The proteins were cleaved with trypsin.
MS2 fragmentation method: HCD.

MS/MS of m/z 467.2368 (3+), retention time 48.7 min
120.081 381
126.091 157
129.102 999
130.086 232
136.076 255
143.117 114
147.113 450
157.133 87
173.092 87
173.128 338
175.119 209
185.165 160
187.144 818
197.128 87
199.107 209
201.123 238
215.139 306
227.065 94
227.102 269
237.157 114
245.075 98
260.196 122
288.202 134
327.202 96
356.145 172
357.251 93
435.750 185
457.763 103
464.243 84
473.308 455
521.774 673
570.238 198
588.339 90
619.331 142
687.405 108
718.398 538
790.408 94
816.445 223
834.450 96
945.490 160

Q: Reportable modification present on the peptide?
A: No, none.

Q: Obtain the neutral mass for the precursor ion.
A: 1398.689 Da, the result of (m/z minus 1.00728) times 3.

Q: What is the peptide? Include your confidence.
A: EDLPEEVDPTKK, probability 99%

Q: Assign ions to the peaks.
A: 129.10 [y1-H2O] | 521.77 [y9++] | 473.31 [y4] | 147.11 [y1] | 130.09 [y1-NH3] | 816.45 [y7] | 570.24 [internal PEEVD] | 356.15 [internal PEE] | 945.49 [y8] | 237.16 [y4++] | 687.41 [y6] | 245.08 [b2] | 327.20 [internal PTK] | 227.07 [b2-H2O] | 588.34 [y5] | 464.24 [y8-H2O++]

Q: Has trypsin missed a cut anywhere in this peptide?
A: Missed cleavages: 1; C-terminal to K11.

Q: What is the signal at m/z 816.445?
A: m/z 816.445 is assigned as y7, that is, the last 7 residues (EVDPTKK), charge 1+.

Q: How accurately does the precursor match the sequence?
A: The deviation from the calculated m/z of 467.2366 is +0.5 ppm.